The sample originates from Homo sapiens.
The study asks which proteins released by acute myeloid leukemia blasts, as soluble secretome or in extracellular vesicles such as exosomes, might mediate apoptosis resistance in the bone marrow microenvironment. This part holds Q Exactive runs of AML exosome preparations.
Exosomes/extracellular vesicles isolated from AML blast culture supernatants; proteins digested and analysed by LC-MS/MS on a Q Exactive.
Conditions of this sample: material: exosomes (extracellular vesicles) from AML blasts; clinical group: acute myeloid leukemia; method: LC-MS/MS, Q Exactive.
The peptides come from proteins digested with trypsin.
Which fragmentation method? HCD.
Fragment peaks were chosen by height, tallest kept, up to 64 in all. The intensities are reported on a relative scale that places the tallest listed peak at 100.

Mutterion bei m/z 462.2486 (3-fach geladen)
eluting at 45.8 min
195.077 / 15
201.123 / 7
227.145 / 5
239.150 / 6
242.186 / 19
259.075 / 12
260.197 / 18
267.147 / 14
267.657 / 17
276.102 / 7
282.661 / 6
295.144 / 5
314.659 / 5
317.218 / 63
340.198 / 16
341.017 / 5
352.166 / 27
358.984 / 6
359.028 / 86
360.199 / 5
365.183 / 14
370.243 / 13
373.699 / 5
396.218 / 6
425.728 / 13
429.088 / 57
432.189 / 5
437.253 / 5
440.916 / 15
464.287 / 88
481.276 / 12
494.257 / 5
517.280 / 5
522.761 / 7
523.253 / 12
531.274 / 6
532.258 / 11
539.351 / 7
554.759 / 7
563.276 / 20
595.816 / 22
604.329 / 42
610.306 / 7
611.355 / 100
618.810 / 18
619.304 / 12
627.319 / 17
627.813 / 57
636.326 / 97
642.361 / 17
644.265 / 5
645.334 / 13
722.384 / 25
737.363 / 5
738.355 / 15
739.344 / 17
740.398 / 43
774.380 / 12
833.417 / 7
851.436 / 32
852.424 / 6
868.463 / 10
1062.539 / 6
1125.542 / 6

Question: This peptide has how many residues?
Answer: 11 amino acid residues.

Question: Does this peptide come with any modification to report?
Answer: Yes. To be listed: oxidation on M4.

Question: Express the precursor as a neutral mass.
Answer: That works out to 1383.724 Da: (m/z − 1.00728) × 3.

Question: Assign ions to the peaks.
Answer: b2+ 242.186, y2+ 260.197, internal FF-CO 267.147, internal QM(+15.99) 276.102, internal FF 295.144, b5-NH3++ 314.659, y3+ 317.218, internal FFG 352.166, b3+ 370.243, y7-H2O++ 425.728, p-CH4SO+++ 440.916, y4+ 464.287, b4+ 517.280, internal KQM(+15.99)Q 532.258, b9-NH3++ 554.759, b9++ 563.276, y10-CH4SO++ 604.329, y5+ 611.355, y10-NH3++ 627.813, y10++ 636.326, b5+ 645.334, y6-H2O+ 722.384, y6+ 740.398, b6+ 774.380, y7-NH3+ 851.436, y7+ 868.463, b9+ 1125.542

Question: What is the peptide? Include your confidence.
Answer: LKQM(+15.99)QEFFGLK (confidence 99%)

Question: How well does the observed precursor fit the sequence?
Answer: Calculated m/z 462.2480 implies an error of +1.4 ppm.

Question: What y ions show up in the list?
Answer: y2, y3, y4, y5, y6, y7 and y10.

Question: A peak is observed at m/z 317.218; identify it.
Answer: m/z 317.218: y3+, the last 3 residues (GLK), charge 1+.

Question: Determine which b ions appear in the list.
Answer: b2, b3, b4, b5, b6 and b9.